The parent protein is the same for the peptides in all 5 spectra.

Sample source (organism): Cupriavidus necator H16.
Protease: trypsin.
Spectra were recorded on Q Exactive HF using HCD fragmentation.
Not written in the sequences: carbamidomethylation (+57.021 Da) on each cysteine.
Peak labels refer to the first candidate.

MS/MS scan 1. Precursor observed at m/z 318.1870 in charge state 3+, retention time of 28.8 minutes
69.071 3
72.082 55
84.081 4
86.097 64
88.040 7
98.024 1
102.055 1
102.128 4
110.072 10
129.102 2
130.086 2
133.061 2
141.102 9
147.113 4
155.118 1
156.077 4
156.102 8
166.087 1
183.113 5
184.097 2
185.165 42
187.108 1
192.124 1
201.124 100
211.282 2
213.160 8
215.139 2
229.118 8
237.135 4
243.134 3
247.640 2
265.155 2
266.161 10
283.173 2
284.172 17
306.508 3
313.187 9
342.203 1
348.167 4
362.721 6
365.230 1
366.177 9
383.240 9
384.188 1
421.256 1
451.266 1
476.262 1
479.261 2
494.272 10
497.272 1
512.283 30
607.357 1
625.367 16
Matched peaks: [(147.113, "y1"), (284.172, "y2"), (383.240, "y3"), (192.124, "y3²⁺"), (512.283, "y4"), (625.367, "y5"), (313.187, "y5²⁺"), (362.721, "y6²⁺"), (229.118, "b2"), (129.102, "y1-H2O"), (130.086, "y1-NH3"), (266.161, "y2-H2O"), (365.230, "y3-H2O"), (494.272, "y4-H2O"), (247.640, "y4-H2O²⁺"), (607.357, "y5-H2O"), (88.040, "a1"), (201.124, "a2"), (185.165, "int IV-CO"), (213.160, "int IV"), (215.139, "int IE-CO"), (237.135, "int VH"), (243.134, "int IE"), (342.203, "int VIE"), (348.167, "int EVH-H2O"), (366.177, "int EVH"), (479.261, "int IEVH"), (72.082, "imm V"), (84.081, "imm K-NH3"), (86.097, "imm L/I"), (102.055, "imm E"), (110.072, "imm H")]
Proposed sequence: DIVIEVHK, secure, 99%

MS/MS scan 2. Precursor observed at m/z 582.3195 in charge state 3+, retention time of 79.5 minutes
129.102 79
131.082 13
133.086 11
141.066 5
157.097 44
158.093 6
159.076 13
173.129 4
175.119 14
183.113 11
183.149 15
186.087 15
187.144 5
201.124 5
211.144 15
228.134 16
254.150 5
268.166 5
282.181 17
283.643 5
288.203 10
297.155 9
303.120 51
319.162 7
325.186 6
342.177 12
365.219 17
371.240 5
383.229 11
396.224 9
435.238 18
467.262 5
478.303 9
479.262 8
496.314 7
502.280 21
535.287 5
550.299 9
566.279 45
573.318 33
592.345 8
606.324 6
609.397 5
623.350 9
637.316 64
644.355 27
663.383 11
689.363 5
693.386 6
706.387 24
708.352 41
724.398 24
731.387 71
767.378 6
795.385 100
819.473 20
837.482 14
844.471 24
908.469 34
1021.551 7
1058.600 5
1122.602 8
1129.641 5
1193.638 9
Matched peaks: [(175.119, "y1"), (288.203, "y2"), (435.238, "y3"), (566.279, "y4"), (283.643, "y4²⁺"), (637.316, "y5"), (319.162, "y5²⁺"), (708.352, "y6"), (795.385, "y7"), (908.469, "y8"), (1021.551, "y9"), (1122.602, "y10"), (1193.638, "y11"), (844.471, "y16²⁺"), (157.097, "b2"), (228.134, "b3"), (342.177, "b4"), (623.350, "b7"), (724.398, "b8"), (837.482, "b9"), (158.093, "y1-NH3"), (371.240, "y3-CH4SO"), (573.318, "y5-CH4SO"), (644.355, "y6-CH4SO"), (731.387, "y7-CH4SO"), (502.280, "y9-H2O²⁺"), (1058.600, "y10-CH4SO"), (1129.641, "y11-CH4SO"), (693.386, "y13-H2O²⁺"), (535.287, "b6-NH3"), (606.324, "b7-NH3"), (706.387, "b8-H2O"), (819.473, "b9-H2O"), (129.102, "a2"), (131.082, "int SA-CO"), (141.066, "int SA-H2O"), (159.076, "int SA"), (173.129, "int LS-CO"), (183.113, "int LS-H2O"), (183.149, "int PL-CO"), (186.087, "int AN"), (201.124, "int LS"), (211.144, "int PL"), (282.181, "int PLA"), (325.186, "int NPL"), (383.229, "int PLAT"), (396.224, "int ANPL"), (496.314, "int PLATI"), (609.397, "int PLATIL")]
Proposed sequence: GVANPLATILSAAMM(ox)LR, probable, 95%

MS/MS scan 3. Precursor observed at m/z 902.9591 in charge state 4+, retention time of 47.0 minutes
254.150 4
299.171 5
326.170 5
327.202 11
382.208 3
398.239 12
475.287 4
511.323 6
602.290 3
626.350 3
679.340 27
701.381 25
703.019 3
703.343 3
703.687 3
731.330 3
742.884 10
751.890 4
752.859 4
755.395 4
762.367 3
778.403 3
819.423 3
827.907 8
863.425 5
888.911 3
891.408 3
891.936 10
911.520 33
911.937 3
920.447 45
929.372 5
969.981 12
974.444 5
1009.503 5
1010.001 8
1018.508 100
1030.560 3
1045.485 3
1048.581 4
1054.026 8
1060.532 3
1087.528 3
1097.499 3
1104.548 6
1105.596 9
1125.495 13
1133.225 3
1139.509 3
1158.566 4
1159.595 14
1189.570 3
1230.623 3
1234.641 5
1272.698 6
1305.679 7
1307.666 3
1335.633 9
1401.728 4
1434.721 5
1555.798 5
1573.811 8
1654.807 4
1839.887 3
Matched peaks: [(475.287, "y4"), (701.381, "y6"), (911.520, "y8"), (1048.581, "y9"), (1105.596, "y10"), (1234.641, "y11"), (1305.679, "y12"), (1434.721, "y13"), (1654.807, "y15"), (827.907, "y15²⁺"), (863.425, "y16²⁺"), (891.936, "y17²⁺"), (1839.887, "y18"), (920.447, "y18²⁺"), (969.981, "y19²⁺"), (1018.508, "y20²⁺"), (679.340, "y20³⁺"), (1054.026, "y21²⁺"), (703.019, "y21³⁺"), (1104.548, "y22²⁺"), (327.202, "b3"), (398.239, "b4"), (511.323, "b5"), (626.350, "b6"), (755.395, "b7"), (1030.560, "b9"), (1159.595, "b10"), (1401.728, "b12"), (751.890, "b13²⁺"), (1573.811, "b14"), (911.937, "y18-NH3²⁺"), (1009.503, "y20-H2O²⁺"), (1010.001, "y20-NH3²⁺"), (742.884, "b13-H2O²⁺"), (1555.798, "b14-H2O"), (778.403, "b14-H2O²⁺"), (254.150, "int PVG"), (299.171, "int LNA"), (382.208, "int PVGGA")]
Proposed sequence: VLNALDEKFELETAPVGGAGYEAEGHPLPENTLK, secure, 99%

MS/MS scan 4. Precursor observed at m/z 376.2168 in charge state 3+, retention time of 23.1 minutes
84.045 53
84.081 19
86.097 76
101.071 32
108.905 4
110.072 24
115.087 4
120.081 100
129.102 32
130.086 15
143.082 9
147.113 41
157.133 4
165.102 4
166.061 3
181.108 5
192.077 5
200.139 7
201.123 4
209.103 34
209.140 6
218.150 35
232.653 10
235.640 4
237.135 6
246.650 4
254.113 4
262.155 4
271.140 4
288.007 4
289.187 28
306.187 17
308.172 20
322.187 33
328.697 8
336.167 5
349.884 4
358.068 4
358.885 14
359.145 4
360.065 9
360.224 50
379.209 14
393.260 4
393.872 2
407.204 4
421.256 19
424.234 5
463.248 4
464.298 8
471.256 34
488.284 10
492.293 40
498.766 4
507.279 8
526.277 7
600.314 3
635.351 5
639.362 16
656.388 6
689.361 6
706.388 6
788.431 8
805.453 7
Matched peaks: [(147.113, "y1"), (218.150, "y2"), (289.187, "y3"), (360.224, "y4"), (488.284, "y5"), (635.351, "y6"), (706.388, "y7"), (805.453, "y8"), (507.279, "y10²⁺"), (322.187, "b3"), (421.256, "b4"), (492.293, "b5"), (246.650, "b5²⁺"), (639.362, "b6"), (129.102, "y1-H2O"), (130.086, "y1-NH3"), (200.139, "y2-H2O"), (201.123, "y2-NH3"), (471.256, "y5-NH3"), (689.361, "y7-NH3"), (788.431, "y8-NH3"), (463.248, "y9-NH3²⁺"), (498.766, "y10-NH3²⁺"), (157.133, "a2"), (393.260, "a4"), (464.298, "a5"), (115.087, "int AA-CO"), (143.082, "int AA"), (181.108, "int AH-CO"), (209.103, "int AH"), (209.140, "int HV-CO"), (237.135, "int HV"), (271.140, "int QAA"), (308.172, "int AHV"), (379.209, "int AHVA"), (84.045, "imm Q-NH3"), (84.081, "imm K-NH3"), (86.097, "imm L/I"), (101.071, "imm Q"), (110.072, "imm H"), (120.081, "imm F")]
Proposed sequence: IAHVAFQAAAK, secure, 99%

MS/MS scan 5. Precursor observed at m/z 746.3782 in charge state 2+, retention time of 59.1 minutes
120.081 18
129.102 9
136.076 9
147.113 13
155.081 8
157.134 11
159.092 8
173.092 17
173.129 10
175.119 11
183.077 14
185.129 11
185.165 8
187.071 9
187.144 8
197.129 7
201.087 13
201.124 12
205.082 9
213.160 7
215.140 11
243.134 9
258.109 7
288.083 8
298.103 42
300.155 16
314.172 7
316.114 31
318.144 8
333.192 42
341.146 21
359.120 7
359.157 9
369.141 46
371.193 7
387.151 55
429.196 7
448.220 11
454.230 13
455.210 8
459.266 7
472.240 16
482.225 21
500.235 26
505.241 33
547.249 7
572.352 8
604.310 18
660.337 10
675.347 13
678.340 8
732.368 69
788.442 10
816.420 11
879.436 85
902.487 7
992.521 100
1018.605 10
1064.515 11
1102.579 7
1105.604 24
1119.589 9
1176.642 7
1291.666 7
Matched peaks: [(147.113, "y1"), (333.192, "y2"), (448.220, "y3"), (505.241, "y4"), (604.310, "y5"), (675.347, "y6"), (732.368, "y7"), (879.436, "y8"), (992.521, "y9"), (1105.604, "y10"), (1176.642, "y11"), (1291.666, "y12"), (201.087, "b2"), (316.114, "b3"), (387.151, "b4"), (500.235, "b5"), (129.102, "y1-H2O"), (183.077, "b2-H2O"), (298.103, "b3-H2O"), (369.141, "b4-H2O"), (482.225, "b5-H2O"), (173.092, "a2"), (359.157, "a4"), (472.240, "a5"), (157.134, "int AI-CO"), (185.129, "int AI"), (187.071, "int AD"), (258.109, "int ADA"), (300.155, "int DAI"), (371.193, "int ADAI"), (120.081, "imm F"), (159.092, "imm W")]
Proposed sequence: EADAILFGAVGDWK, secure, 99%

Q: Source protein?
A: 3-isopropylmalate dehydrogenase (leuB3, Q0K8H0).

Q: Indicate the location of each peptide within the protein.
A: VLNALDEKFELETAPVGGAGYEAEGHPLPENTLK (22-55), EADAILFGAVGDWK (59-72), IAHVAFQAAAK (170-180), DIVIEVHK (202-209), GVANPLATILSAAMMLR (289-305).

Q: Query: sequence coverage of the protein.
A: Covered residues: 84/355 (24%).